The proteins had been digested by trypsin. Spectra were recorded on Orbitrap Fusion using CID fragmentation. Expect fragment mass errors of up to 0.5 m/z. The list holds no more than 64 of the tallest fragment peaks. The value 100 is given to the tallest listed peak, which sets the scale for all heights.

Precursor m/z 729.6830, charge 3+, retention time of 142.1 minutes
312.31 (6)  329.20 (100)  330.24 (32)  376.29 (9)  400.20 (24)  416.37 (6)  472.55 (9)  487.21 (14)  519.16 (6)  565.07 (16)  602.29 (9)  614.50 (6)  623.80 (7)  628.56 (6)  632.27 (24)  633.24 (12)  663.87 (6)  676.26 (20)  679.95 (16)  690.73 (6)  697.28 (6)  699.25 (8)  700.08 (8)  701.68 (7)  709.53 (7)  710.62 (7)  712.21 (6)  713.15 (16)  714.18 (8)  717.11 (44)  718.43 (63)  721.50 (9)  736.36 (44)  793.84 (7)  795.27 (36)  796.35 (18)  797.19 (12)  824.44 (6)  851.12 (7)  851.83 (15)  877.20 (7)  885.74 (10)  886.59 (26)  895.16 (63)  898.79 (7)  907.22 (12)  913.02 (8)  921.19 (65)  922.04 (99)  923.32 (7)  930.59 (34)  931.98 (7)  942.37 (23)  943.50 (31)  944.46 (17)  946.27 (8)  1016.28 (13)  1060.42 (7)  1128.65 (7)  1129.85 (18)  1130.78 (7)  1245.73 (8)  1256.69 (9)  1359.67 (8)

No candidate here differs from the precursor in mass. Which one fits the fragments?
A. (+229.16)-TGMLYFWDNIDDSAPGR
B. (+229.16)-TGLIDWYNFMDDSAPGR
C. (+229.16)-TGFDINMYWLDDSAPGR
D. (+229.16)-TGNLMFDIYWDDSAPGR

A, that is, (+229.16)-TGMLYFWDNIDDSAPGR. Matched b and y ions by option: 14 for A, 6 for B, 8 for C and 6 for D.

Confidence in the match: very strong, 99%
Explained peaks: 329.20 -> y3 | 921.19 -> b14-H2O++ | 717.11 -> y7 | 736.36 -> b10++ | 795.27 -> b5 | 632.27 -> b4 | 400.20 -> y4 | 942.37 -> b6 | 796.35 -> b5 isotope | 487.21 -> y5 | 633.24 -> b4 isotope | 472.55 -> y9++ | 602.29 -> y6 | 700.08 -> y7-NH3 | 699.25 -> y7-H2O | 851.12 -> b12++ | 1128.65 -> b7 | 519.16 -> b3